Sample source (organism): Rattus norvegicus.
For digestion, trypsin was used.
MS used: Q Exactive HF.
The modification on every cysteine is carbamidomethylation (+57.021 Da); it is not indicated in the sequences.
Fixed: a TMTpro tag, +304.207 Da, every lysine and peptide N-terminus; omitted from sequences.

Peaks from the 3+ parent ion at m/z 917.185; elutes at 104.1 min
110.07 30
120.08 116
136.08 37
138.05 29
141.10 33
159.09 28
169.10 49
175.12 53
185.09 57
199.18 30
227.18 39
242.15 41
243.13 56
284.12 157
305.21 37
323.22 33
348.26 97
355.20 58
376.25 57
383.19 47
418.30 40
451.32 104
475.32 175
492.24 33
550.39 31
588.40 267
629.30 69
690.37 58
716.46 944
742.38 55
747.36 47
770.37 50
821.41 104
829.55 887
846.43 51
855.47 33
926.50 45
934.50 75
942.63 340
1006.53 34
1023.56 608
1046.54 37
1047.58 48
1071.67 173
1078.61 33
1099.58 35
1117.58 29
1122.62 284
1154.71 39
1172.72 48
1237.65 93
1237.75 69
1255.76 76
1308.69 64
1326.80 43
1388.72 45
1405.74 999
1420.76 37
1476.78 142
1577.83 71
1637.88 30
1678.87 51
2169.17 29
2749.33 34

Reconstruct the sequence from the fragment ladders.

The neutral mass calculated from the precursor m/z 917.185 and charge 3+ is 2748.533 Da.

Series: y; read from: C-terminus; start: water plus a proton (19.018):
y1 175.12: +156.10 = R
y3 492.24: +317.12 = a gap that could be M + W
y4 629.30: +137.06 = H
y5 742.38: +113.08 = L/I
y6 855.47: +113.09 = L/I
y7 926.50: +71.03 = A
y8 1023.56: +97.06 = P
y9 1122.62: +99.06 = V
y10 1237.65: +115.03 = D
y11 1308.69: +71.04 = A
y12 1405.74: +97.05 = P
y13 1476.78: +71.04 = A
y14 1577.83: +101.05 = T
y15 1678.87: +101.04 = T
How far from the last y ion to MH+? 1070.67 = a stretch that the mass alone does not identify

b ladder as read from the N-terminus, with a proton (1.007) as the base:
b1 376.25: +375.24 = A with the terminal +304.21
b2 475.32: +99.07 = V
b3 588.40: +113.08 = L/I
b4 716.46: +128.06 = Q
b5 829.55: +113.09 = L/I
b6 942.63: +113.08 = L/I
b7 1071.67: +129.04 = E
b8 1172.72: +101.05 = T

The steps fix AVLQLLETTAPADVPALLH(317.12 Da)R, where a mass stands for residues that they leave open. Each L may be isoleucine.

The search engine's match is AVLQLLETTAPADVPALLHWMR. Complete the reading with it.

317.12 Da is WM, whose residues add up to 317.120.
Its calculated mass is 2748.532 Da, and the precursor gives 2748.533.

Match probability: 99%
Fragment matches: immonium H = 110.07 | int(AP-CO) = 141.10 | immonium W = 159.09 | int(AP) = 169.10 | y1 = 175.12 | int(LL-CO) = 199.18 | int(LL) = 227.18 | int(LQ) = 242.15 | int(LE) = 243.13 | int(PAD) = 284.12 | cleaved tag = 305.21 | a1 = 348.26 | b1 = 376.25 | int(PADV) = 383.19 | b2 = 475.32 | y3 = 492.24 | b3 = 588.40 | y4 = 629.30 | b4 = 716.46 | y5 = 742.38 | b5 = 829.55 | y6 = 855.47 | y7 = 926.50 | b6 = 942.63 | y8-NH3 = 1006.53 | y8 = 1023.56 | b7 = 1071.67 | y9 = 1122.62 | b8-H2O = 1154.71 | b8 = 1172.72 | y10 = 1237.65 | b9-H2O = 1255.76 | y11 = 1308.69 | b10-H2O = 1326.80 | y12-NH3 = 1388.72 | y12 = 1405.74 | y13 = 1476.78 | y14 = 1577.83 | y15 = 1678.87